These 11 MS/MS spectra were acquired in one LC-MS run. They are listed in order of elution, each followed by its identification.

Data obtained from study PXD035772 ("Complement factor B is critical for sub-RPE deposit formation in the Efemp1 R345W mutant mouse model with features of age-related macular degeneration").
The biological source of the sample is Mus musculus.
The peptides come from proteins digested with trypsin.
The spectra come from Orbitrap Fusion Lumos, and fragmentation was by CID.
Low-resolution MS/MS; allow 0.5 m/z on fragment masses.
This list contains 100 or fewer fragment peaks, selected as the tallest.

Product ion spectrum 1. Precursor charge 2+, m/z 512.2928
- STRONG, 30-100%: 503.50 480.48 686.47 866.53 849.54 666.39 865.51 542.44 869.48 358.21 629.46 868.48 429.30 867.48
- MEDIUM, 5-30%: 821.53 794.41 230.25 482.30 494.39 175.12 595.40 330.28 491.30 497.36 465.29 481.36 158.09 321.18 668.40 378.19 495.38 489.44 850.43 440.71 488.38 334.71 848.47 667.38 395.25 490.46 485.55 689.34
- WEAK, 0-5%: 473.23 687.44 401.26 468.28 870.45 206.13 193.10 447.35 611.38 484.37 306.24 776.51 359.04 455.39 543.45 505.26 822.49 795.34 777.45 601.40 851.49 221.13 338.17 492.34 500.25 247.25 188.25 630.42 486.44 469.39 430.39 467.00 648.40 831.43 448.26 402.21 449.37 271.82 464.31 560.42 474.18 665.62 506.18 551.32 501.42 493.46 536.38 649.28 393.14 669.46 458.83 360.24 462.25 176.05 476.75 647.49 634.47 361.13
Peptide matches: {"(tmt)-QALSGYR": "high, 99%"}
Cleavages seen: 6 of 6
Interpreted peaks: 175.12 is y1; 338.17 is y2; 395.25 is y3; 482.30 is y4; 595.40 is y5; 666.39 is y6; 358.21 is b1; 429.30 is b2; 542.44 is b3; 629.46 is b4; 686.47 is b5; 849.54 is b6; 158.09 is y1-NH3; 321.18 is y2-NH3; 378.19 is y3-NH3; 464.31 is y4-H2O; 465.29 is y4-NH3; 648.40 is y6-H2O; 611.38 is b4-H2O; 668.40 is b5-H2O; 831.43 is b6-H2O; 330.28 is a1; 401.26 is a2; 601.40 is a4; 821.53 is a6; 503.50 is prec-H2O^2+; 359.04 is b1 isotope; 430.39 is b2 isotope; 543.45 is b3 isotope; 630.42 is b4 isotope; 667.38 is y6 isotope; 687.44 is b5 isotope; 850.43 is b6 isotope

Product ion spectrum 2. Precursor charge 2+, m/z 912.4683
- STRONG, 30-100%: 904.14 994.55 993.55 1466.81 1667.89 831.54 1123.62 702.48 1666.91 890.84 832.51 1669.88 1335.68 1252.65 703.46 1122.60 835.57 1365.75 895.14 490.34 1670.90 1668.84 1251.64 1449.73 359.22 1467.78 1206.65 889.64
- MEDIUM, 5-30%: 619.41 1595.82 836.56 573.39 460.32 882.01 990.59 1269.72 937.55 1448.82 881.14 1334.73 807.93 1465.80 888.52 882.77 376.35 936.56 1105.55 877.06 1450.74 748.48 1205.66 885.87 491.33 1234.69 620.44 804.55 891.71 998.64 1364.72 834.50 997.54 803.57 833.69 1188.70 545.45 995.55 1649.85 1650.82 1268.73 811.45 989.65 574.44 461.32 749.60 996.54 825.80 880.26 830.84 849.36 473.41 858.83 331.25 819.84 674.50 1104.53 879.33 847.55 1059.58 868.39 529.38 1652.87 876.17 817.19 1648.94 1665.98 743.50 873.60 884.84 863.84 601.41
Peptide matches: {"(tmt)-ETLEEGTSEENK(tmt)": "high, 99%"}
Cleavages seen: 11 of 11
Interpreted peaks: 376.35 is y1; 490.34 is y2; 619.41 is y3; 748.48 is y4; 835.57 is y5; 936.56 is y6; 993.55 is y7; 1122.60 is y8; 1251.64 is y9; 1364.72 is y10; 1465.80 is y11; 359.22 is b1; 460.32 is b2; 573.39 is b3; 702.48 is b4; 831.54 is b5; 888.52 is b6; 989.65 is b7; 1205.66 is b9; 1334.73 is b10; 601.41 is y3-H2O; 1105.55 is y8-NH3; 331.25 is a1; 545.45 is a3; 803.57 is a5; 1448.82 is b11 or y11-NH3; 574.44 is b3 isotope; 836.56 is y5 isotope

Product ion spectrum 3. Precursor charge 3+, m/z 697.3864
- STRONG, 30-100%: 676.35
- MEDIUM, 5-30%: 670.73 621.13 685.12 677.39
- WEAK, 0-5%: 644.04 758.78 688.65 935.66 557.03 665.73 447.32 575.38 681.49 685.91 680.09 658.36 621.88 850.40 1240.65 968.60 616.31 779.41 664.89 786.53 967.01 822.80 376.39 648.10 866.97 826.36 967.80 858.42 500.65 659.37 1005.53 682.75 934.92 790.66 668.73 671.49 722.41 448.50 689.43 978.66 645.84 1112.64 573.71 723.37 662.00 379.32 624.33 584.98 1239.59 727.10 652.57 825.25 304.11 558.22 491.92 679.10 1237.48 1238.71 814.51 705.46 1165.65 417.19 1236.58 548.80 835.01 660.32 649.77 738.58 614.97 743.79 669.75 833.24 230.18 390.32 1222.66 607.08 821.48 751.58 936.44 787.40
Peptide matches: {"(tmt)-ERLEQNLQQM(ox)QAK(tmt)": "high, 98%"}
Cleavages seen: 6 of 12
Interpreted peaks: 376.39 is y1; 447.32 is y2; 575.38 is y3; 850.40 is y5; 557.03 is b7^2+; 1240.65 is b8; 621.13 is b8^2+; 685.12 is b9^2+; 676.35 is b9-H2O^2+ or b9-NH3^2+

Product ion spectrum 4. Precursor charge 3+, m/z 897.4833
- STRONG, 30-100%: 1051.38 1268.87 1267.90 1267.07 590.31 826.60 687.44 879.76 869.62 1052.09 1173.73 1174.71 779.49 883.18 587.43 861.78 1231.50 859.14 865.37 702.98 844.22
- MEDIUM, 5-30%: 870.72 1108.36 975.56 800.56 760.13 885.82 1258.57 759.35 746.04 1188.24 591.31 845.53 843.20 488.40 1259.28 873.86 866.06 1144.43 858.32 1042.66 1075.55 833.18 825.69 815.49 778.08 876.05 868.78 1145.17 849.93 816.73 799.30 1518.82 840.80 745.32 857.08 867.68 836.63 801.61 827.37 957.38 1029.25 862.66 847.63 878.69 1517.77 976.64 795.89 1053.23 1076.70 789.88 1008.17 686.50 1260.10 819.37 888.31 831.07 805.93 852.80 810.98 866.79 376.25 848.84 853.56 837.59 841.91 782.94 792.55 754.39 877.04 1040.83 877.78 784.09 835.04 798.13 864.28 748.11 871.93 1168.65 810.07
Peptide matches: {"(tmt)-SSADSTSARPSQIPTPVSTNTK(tmt)": "high, 99%"}
Cleavages seen: 7 of 21
Interpreted peaks: 376.25 is y1; 779.49 is y5; 975.56 is y7; 488.40 is y7^2+; 1173.73 is y9; 587.43 is y9^2+; 1051.38 is y18^2+; 590.31 is b4; 865.37 is b7; 702.98 is b12^2+; 1517.77 is b13; 759.35 is b13^2+; 1075.55 is b9-NH3; 976.64 is y7 isotope; 1174.71 is y9 isotope; 1518.82 is b13 isotope

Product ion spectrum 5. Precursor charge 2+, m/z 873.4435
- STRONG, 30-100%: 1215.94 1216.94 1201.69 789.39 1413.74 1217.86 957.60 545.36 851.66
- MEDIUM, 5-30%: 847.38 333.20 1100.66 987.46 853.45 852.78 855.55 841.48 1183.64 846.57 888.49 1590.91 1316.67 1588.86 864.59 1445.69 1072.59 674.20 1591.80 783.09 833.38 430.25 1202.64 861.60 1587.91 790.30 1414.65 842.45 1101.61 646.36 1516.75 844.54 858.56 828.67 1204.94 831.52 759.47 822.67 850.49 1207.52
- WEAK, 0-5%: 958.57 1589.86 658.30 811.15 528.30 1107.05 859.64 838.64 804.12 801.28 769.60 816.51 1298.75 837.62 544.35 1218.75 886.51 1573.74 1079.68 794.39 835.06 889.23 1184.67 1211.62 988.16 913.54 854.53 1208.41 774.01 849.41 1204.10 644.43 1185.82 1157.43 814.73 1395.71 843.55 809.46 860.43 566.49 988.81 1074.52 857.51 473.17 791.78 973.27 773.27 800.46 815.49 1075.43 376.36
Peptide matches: {"(tmt)-AEDEDVVLTPDGTR": "high, 99%"}
Cleavages seen: 9 of 13
Interpreted peaks: 333.20 is y3; 759.47 is y7; 858.56 is y8; 957.60 is y9; 1072.59 is y10; 1201.69 is y11; 1316.67 is y12; 1445.69 is y13; 674.20 is b4; 789.39 is b5; 888.49 is b6; 987.46 is b7; 1100.66 is b8; 1413.74 is b11; 841.48 is y8-NH3; 1395.71 is b11-H2O; 545.36 is y5 or b3; 1183.64 is b9-H2O or y11-H2O; 864.59 is prec-H2O^2+; 790.30 is b5 isotope; 842.45 is y8-NH3 isotope; 958.57 is y9 isotope; 1101.61 is b8 isotope; 1202.64 is y11 isotope; 1414.65 is b11 isotope

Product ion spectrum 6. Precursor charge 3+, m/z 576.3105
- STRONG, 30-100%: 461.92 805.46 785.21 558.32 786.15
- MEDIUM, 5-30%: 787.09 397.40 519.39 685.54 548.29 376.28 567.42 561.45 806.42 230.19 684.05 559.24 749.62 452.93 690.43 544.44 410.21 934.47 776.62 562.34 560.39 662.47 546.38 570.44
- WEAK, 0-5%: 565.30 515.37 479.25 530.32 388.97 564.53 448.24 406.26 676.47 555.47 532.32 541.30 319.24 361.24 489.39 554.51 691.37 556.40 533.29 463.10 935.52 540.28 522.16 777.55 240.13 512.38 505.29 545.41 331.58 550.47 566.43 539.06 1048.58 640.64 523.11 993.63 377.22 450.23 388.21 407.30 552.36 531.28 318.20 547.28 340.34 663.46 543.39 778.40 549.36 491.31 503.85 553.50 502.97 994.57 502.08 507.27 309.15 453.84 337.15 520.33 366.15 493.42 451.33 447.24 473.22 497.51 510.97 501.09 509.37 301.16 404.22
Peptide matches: {"(tmt)-MSIEDENFRK(tmt)": "high, 99%"}
Cleavages seen: 8 of 9
Interpreted peaks: 376.28 is y1; 397.40 is y4^2+; 461.92 is y5^2+; 519.39 is y6^2+; 684.05 is y9^2+; 361.24 is b1; 448.24 is b2; 561.45 is b3; 690.43 is b4; 805.46 is b5; 934.47 is b6; 1048.58 is b7; 452.93 is y5-H2O^2+; 543.39 is b3-H2O; 377.22 is y1 isotope; 562.34 is b3 isotope; 691.37 is b4 isotope; 806.42 is b5 isotope; 935.52 is b6 isotope

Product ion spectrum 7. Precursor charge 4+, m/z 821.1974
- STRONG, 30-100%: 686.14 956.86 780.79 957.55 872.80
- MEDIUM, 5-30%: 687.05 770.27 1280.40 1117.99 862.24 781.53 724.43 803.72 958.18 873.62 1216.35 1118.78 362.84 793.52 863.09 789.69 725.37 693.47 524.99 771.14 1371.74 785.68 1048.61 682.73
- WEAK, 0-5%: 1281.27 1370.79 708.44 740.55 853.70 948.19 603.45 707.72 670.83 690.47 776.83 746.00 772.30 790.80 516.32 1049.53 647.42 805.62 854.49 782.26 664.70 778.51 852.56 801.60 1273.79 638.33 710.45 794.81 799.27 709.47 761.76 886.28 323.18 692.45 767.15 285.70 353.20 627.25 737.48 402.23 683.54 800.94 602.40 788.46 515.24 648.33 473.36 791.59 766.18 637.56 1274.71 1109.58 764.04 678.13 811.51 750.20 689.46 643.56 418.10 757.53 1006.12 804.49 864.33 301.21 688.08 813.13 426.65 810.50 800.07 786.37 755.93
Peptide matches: {"(tmt)-ANSVQAARPAPAPVPSPAPPQPVQPGPPGGSR": "fairly high, 90%"}
Cleavages seen: 8 of 31
Interpreted peaks: 627.25 is y7; 724.43 is y8; 852.56 is y9; 1048.61 is y11; 1273.79 is y13; 1370.79 is y14; 686.14 is y14^2+; 770.27 is y16^2+; 862.24 is y18^2+; 780.79 is b14^2+; 872.80 is b16^2+; 1117.99 is b21^2+; 956.86 is b18^2+ or y30^3+; 725.37 is y8 isotope; 1049.53 is y11 isotope; 1274.71 is y13 isotope

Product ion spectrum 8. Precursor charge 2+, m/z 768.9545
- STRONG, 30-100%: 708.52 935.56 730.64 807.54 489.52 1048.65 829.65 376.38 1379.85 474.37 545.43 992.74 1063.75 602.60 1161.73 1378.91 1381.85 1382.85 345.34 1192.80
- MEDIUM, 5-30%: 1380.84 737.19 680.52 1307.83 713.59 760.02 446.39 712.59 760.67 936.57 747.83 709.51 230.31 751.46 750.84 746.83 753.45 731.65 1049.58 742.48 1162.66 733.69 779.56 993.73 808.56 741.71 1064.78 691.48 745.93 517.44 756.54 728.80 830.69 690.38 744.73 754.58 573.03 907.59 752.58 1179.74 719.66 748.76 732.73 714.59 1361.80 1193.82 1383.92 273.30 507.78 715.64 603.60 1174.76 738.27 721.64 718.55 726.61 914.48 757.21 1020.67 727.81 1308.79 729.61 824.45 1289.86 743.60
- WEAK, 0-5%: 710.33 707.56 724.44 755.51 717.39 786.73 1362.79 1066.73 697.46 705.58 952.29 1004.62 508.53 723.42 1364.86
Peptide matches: {"(tmt)-DEAYVQILK(tmt)": "high, 99%"}
Cleavages seen: 8 of 8
Interpreted peaks: 376.38 is y1; 489.52 is y2; 602.60 is y3; 730.64 is y4; 829.65 is y5; 992.74 is y6; 1063.75 is y7; 1192.80 is y8; 345.34 is b1; 474.37 is b2; 545.43 is b3; 708.52 is b4; 807.54 is b5; 935.56 is b6; 1048.65 is b7; 1161.73 is b8; 712.59 is y4-H2O; 713.59 is y4-NH3; 1174.76 is y8-H2O; 690.38 is b4-H2O; 446.39 is a2; 517.44 is a3; 779.56 is a5; 907.59 is a6; 1020.67 is a7; 760.02 is prec-H2O^2+; 603.60 is y3 isotope; 709.51 is b4 isotope; 714.59 is y4-NH3 isotope; 731.65 is y4 isotope; 808.56 is b5 isotope; 830.69 is y5 isotope; 936.57 is b6 isotope; 993.73 is y6 isotope; 1049.58 is b7 isotope; 1064.78 is y7 isotope; 1162.66 is b8 isotope; 1193.82 is y8 isotope

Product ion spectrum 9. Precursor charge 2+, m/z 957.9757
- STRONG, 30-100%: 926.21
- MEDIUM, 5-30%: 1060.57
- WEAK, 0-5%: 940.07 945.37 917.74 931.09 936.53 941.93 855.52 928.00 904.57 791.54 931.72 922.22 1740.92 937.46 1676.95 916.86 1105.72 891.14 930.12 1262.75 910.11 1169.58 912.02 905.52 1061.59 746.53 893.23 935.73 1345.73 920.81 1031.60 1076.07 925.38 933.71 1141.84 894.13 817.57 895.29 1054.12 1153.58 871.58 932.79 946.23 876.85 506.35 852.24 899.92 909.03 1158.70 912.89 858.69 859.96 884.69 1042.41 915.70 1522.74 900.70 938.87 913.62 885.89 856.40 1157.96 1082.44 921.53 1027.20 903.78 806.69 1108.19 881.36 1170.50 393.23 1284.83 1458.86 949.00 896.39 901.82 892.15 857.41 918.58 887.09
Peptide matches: {"(tmt)-YLM(ox)SDENAPVFLDR": "fairly high, 90%"}
Cleavages seen: 3 of 13
Interpreted peaks: 931.72 is y8; 1060.57 is y9; 855.52 is b5; 1740.92 is b13; 856.40 is b5 isotope; 932.79 is y8 isotope; 1061.59 is y9 isotope

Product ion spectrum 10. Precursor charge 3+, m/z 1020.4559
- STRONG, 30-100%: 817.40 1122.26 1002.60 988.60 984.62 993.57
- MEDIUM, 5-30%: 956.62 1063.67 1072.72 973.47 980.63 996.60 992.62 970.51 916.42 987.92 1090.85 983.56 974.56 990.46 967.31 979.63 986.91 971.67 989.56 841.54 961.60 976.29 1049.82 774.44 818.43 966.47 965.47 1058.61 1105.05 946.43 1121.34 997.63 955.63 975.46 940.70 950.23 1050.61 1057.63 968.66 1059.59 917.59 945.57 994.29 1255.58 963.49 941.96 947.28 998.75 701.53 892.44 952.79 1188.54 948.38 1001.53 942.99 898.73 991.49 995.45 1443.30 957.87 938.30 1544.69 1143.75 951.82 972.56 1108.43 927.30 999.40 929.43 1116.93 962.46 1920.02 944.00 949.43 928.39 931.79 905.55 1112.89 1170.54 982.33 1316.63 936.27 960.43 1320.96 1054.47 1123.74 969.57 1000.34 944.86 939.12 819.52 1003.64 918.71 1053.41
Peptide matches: {"(tmt)-EDGAGDGDLEQIDFIDSHVPGEDEDR": "high, 99%"}
Cleavages seen: 12 of 25
Interpreted peaks: 817.40 is y7; 916.42 is y8; 1053.41 is y9; 1255.58 is y11; 936.27 is y16^2+; 1057.63 is y18^2+; 1143.75 is y20^2+; 774.44 is b6; 946.43 is b8; 1188.54 is b10; 1316.63 is b11; 1544.69 is b13; 1920.02 is b16; 960.43 is b16^2+; 1072.72 is b18^2+; 1122.26 is b19^2+; 1320.96 is b23^2+; 1443.30 is b25^2+; 1063.67 is b18-H2O^2+; 1170.54 is b20^2+ or b10-H2O; 818.43 is y7 isotope; 917.59 is y8 isotope

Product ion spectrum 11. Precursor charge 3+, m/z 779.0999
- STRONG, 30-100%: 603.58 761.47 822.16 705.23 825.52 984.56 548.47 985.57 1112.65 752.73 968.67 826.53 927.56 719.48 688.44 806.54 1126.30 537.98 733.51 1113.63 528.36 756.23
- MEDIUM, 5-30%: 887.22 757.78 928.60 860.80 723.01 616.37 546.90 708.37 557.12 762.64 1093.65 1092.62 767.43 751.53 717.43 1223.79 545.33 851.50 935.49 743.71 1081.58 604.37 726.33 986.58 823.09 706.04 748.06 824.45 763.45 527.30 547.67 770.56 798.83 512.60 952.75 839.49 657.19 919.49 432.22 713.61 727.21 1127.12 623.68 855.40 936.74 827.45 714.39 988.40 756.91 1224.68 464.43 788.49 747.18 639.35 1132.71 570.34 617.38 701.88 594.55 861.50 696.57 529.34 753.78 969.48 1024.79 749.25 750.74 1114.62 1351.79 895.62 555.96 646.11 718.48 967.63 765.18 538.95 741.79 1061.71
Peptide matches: {"(tmt)-QVAPAEPTSIQGPLTALQER": "high, 99%"}
Cleavages seen: 10 of 19
Interpreted peaks: 432.22 is y3; 545.33 is y4; 616.37 is y5; 717.43 is y6; 927.56 is y8; 984.56 is y9; 1112.65 is y10; 557.12 is y10^2+; 657.19 is y12^2+; 756.23 is y14^2+; 528.36 is b3; 825.52 is b6; 1223.79 is b10; 1351.79 is b11; 705.23 is b12^2+; 860.80 is b15^2+; 952.75 is b17^2+; 527.30 is y4-H2O; 1092.62 is b9-H2O; 1093.65 is b9-NH3; 603.58 is b10-H2O^2+; 529.34 is b3 isotope; 617.38 is y5 isotope; 718.48 is y6 isotope; 826.53 is b6 isotope; 928.60 is y8 isotope; 985.57 is y9 isotope; 1113.63 is y10 isotope; 1224.68 is b10 isotope